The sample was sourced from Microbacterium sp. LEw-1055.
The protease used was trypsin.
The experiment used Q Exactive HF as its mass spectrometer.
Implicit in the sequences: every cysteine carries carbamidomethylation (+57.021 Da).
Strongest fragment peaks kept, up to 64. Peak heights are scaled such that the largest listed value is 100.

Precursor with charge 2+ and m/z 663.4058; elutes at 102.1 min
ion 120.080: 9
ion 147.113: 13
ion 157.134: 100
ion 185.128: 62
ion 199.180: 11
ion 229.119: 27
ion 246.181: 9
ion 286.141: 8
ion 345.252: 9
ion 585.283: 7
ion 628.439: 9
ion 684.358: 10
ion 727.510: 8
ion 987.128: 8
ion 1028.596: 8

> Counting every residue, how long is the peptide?
The peptide has 13 residues.

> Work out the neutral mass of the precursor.
From (m/z − 1.00728) × 2 we get 1324.797 Da.

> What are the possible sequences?
- ALLDADVALVVVK (confidence 99%)

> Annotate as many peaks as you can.
147.11 -> y1, 246.18 -> y2, 345.25 -> y3, 628.44 -> y6, 727.51 -> y7, 1028.60 -> y10, 185.13 -> b2, 157.13 -> a2, 229.12 -> int(LD), 286.14 -> int(ADV)

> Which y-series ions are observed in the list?
y1, y2, y3, y6, y7 and y10.

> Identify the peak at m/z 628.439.
m/z 628.439 is y6: the last 6 residues (ALVVVK), charge 1+.